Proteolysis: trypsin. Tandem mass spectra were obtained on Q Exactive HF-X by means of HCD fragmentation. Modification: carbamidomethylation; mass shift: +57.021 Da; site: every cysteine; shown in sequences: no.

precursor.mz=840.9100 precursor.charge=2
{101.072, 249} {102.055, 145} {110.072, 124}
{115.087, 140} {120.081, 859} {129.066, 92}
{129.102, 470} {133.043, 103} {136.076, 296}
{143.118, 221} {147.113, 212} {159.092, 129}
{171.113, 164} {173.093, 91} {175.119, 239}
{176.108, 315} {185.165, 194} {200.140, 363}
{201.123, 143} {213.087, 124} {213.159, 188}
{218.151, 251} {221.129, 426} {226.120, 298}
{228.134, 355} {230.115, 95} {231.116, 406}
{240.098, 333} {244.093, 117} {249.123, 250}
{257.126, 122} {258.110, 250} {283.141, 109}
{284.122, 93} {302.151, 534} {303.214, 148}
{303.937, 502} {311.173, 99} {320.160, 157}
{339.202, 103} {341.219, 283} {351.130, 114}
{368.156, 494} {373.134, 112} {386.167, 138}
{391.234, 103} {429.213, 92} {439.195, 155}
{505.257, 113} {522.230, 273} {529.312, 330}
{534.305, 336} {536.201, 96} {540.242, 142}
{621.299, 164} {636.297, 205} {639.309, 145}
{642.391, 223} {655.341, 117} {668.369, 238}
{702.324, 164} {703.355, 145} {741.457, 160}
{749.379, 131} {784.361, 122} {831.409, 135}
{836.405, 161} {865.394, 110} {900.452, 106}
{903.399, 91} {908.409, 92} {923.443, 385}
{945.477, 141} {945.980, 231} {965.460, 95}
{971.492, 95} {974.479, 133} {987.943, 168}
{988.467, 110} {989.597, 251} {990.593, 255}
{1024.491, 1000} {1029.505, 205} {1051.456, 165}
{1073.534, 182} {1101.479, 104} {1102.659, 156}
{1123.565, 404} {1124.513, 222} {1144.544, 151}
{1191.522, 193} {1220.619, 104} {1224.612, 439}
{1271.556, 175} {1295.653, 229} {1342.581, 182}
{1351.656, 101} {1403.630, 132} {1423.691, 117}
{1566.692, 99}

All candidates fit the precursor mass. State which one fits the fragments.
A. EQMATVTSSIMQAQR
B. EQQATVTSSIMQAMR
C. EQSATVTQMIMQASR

EQQATVTSSIMQAMR, candidate B.

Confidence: 0.99
Fragment ions: 1024.49 -> y(9); 368.16 -> b(3)-H2O; 1224.61 -> y(11); 1123.57 -> y(10); 923.44 -> y(8); 240.10 -> b(2)-H2O; 258.11 -> b(2); 101.07 -> Q immonium; 175.12 -> y(1); 1295.65 -> y(12); 636.30 -> y(5); 836.41 -> y(7); 439.20 -> b(4)-H2O; 703.36 -> y(13)-H2O^2; 102.06 -> a(1); 639.31 -> b(6)-H2O; 540.24 -> b(5)-H2O; 386.17 -> b(3); 749.38 -> y(6); 1423.69 -> y(13); 505.26 -> y(4); 230.12 -> a(2); 429.21 -> int QQAT
Likely co-fragmented peptide: NLIAFSEDGSDPYVR, charge 2, m/z 841.90; its peaks: 228.13 -> b(2); 341.22 -> b(3); 534.31 -> y(4); 908.41 -> y(8); 1271.56 -> y(11)